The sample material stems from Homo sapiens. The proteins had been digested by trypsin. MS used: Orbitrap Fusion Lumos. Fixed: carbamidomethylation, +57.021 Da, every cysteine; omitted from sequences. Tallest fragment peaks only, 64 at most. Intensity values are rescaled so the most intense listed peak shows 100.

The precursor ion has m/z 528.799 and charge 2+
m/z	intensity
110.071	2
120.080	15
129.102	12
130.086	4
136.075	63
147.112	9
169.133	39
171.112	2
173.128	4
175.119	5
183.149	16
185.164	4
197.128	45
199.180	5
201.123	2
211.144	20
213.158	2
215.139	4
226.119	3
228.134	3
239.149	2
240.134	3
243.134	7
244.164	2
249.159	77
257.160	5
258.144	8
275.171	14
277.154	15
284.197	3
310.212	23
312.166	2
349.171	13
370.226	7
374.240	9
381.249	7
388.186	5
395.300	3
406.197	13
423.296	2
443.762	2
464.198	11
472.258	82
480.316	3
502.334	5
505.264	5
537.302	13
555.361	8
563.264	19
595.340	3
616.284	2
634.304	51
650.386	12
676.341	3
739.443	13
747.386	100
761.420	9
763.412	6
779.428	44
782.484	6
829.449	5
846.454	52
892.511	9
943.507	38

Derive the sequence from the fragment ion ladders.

The precursor's neutral mass is 1055.583 Da, given m/z 528.799 and charge 2+.

The y-ion series, read from the C-terminus, with a start of 19.018 (water plus a proton):
y1 147.112: +128.094 = K
y3 349.171: +202.059 = a mass that would fit A + M, or D + S
y4 464.198: +115.027 = D
y5 563.264: +99.066 = V
y6 634.304: +71.040 = A
y7 747.386: +113.082 = L/I
y8 846.454: +99.068 = V
y9 943.507: +97.053 = P
Going from the last y ion to the whole peptide (MH+): 113.08 = L/I

The b ladder begins at 1.007 (a proton) and is read from the N-terminus:
b2 211.144: +210.137 = a mass that would fit L/I + P
b3 310.212: +99.068 = V
b4 423.296: +113.084 = L/I

These singly charged ions give only part of the sequence: LPVLAVD<gap 202.059>K. Each L may be isoleucine.

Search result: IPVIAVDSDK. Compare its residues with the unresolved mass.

SD weighs 202.059, for the gap of 202.059.
Calculated mass 1055.586 Da; observed 1055.583 Da.

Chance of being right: 99%
What each peak is: y1-H2O = 129.102, y1-NH3 = 130.086, y1 = 147.112, int. PV-CO = 169.133, int. AV = 171.112, a2 = 183.149, int. VI-CO = 185.164, int. PV = 197.128, b2 = 211.144, int. VI = 213.158, int. VIA = 284.197, b3 = 310.212, y3 = 349.171, int. PVIA = 381.249, a4 = 395.300, b4 = 423.296, y4 = 464.198, y9(2+) = 472.258, int. PVIAV = 480.316, y5 = 563.264, int. PVIAVD = 595.340, y6 = 634.304, y7 = 747.386, y8 = 846.454, y9 = 943.507
Probable second peptide in the scan: YIEIYVQK, 2+, precursor 528.29. Ions: y2 = 275.171, b2 = 277.154, y3 = 374.240, b3 = 406.197, y4 = 537.302, y5 = 650.386, y6 = 779.428, y7 = 892.511